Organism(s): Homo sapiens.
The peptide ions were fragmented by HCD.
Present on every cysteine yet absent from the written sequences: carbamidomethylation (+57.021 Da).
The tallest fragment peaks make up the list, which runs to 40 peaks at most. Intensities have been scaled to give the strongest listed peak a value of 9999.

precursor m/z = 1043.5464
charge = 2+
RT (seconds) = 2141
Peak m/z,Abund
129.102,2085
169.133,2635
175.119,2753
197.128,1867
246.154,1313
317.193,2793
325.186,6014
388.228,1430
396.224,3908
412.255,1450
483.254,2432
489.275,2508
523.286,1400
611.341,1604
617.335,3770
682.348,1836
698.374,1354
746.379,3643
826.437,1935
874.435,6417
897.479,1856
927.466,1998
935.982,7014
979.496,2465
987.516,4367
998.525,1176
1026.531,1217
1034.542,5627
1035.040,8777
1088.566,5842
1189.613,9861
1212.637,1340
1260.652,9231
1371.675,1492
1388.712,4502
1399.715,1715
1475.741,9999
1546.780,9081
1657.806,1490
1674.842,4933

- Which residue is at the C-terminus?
  R, arginine.

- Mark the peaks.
  int(PV-CO) 169.13; y1 175.12; int(PV) 197.13; y2 246.15; y3 317.19; int(PVQ) 325.19; y4 388.23; int(PVQA) 396.22; b4 412.26; int(PVQAS) 483.25; y5 489.28; b5-NH3 523.29; b6 611.34; y6 617.34; b7 698.37; y7 746.38; b8 826.44; y8 874.44; b9 897.48; y18-NH3++ 927.47; y18++ 935.98; y19++ 979.50; y9 987.52; b10 998.53; prec-H2O++ 1034.54; prec-NH3++ 1035.04; y10 1088.57; y11 1189.61; b12 1212.64; y12 1260.65; y13-NH3 1371.68; y13 1388.71; y14 1475.74; y15 1546.78; y16-NH3 1657.81; y16 1674.84

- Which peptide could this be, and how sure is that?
  KSPVQASQATTLQEQTAAAR [99%]

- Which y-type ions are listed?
  y1, y2, y3, y4, y5, y6, y7, y8, y9, y10, y11, y12, y13, y14, y15, y16, y18 and y19.

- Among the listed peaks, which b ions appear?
  b4, b6, b7, b8, b9, b10 and b12.